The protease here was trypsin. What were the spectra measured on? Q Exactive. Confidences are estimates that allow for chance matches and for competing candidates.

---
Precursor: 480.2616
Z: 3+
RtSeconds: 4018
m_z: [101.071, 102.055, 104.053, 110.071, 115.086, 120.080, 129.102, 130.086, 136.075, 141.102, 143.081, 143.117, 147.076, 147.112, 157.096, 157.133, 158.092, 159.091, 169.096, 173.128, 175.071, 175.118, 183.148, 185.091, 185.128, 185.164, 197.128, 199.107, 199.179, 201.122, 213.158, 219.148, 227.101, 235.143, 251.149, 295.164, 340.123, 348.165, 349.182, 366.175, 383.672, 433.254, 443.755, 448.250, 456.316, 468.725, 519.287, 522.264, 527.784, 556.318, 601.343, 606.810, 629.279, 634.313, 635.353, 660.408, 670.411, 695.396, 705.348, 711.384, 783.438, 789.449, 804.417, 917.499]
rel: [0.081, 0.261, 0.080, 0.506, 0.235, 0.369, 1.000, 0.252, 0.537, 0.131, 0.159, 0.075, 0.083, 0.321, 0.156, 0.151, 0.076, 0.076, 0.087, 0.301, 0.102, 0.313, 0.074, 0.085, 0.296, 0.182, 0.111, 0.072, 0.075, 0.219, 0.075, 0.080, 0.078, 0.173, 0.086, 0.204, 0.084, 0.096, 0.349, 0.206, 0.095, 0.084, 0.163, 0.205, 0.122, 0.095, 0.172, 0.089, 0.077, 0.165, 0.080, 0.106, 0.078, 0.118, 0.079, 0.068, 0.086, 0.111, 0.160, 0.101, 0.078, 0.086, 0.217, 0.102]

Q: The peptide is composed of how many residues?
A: The peptide has 14 residues.

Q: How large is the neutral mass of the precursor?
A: Multiplying (m/z − 1.00728) by 3 gives a neutral mass of 1437.763 Da.

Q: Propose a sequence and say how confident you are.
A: {"GVEVHIVADAVSSR": "99%"}

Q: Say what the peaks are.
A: immonium E = 102.055; immonium H = 110.071; a(2) = 129.102; b(2) = 157.096; y(1)-NH3 = 158.092; y(1) = 175.118; int EVH-H2O = 348.165; y(3) = 349.182; int EVH = 366.175; y(4) = 448.250; y(5) = 519.287; b(5) = 522.264; y(10)^2+ = 527.784; y(6) = 634.313; b(6) = 635.353; y(7) = 705.348; y(8) = 804.417; y(9) = 917.499

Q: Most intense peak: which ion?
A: m/z: 129.102 | Ion: a(2) | Description: the first 2 residues (GV), charge 1+, minus CO

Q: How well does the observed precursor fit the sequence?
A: m/z calculated: 480.2598. Resulting error: +3.7 ppm.